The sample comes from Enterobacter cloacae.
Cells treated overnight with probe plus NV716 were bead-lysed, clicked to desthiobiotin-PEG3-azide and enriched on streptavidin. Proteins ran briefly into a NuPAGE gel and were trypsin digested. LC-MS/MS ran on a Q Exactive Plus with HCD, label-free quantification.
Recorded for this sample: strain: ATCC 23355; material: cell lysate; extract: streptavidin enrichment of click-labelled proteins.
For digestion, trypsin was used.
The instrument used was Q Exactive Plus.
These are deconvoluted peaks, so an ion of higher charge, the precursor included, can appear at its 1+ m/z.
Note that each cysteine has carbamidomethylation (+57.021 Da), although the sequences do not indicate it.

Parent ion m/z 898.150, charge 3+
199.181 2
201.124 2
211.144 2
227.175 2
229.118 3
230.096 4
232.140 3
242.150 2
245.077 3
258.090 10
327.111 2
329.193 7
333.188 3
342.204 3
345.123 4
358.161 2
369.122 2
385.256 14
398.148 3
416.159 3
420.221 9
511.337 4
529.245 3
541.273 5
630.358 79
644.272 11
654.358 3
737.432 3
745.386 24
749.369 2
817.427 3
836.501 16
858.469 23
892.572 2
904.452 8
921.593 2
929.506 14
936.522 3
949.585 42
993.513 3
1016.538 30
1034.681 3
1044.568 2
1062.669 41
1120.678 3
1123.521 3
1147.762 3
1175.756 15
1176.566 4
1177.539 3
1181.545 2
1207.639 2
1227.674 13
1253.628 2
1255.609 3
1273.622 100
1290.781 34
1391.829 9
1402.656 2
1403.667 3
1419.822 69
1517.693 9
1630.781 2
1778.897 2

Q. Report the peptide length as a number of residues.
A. Peptide length = 25 residues.

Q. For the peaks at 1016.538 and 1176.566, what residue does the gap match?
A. The observed gap, 160.028, agrees with the residue mass of cysteine (C) with carbamidomethylation, 160.031.

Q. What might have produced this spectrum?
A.
1. GIAIRPEVLLLDEPCSALDPISTGR 99%

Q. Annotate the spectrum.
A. int(LL-CO) at 199.181; int(IS) at 201.124; int(PI) at 211.144; int(LL) at 227.175; int(EV) at 229.118; int(PC-CO) at 230.096; y2 at 232.140; b3 at 242.150; int(DE) at 245.077; int(PC) at 258.090; int(PCS-H2O) at 327.111; y3 at 333.188; int(EVL) at 342.204; int(PCS) at 345.123; int(LDE) at 358.161; int(PCSA) at 416.159; y4 at 420.221; b5 at 511.337; int(PCSAL) at 529.245; y6 at 630.358; int(PCSALD) at 644.272; b7 at 737.432; y7 at 745.386; b8 at 836.501; y8 at 858.469; a9 at 921.593; y9 at 929.506; b9 at 949.585; y10 at 1016.538; a10 at 1034.681; b10 at 1062.669; a11 at 1147.762; b11 at 1175.756; y11 at 1176.566; y12-H2O at 1255.609; y12 at 1273.622; b12 at 1290.781; a13 at 1391.829; y13 at 1402.656; y13 13C at 1403.667; b13 at 1419.822; y14 at 1517.693; y15 at 1630.781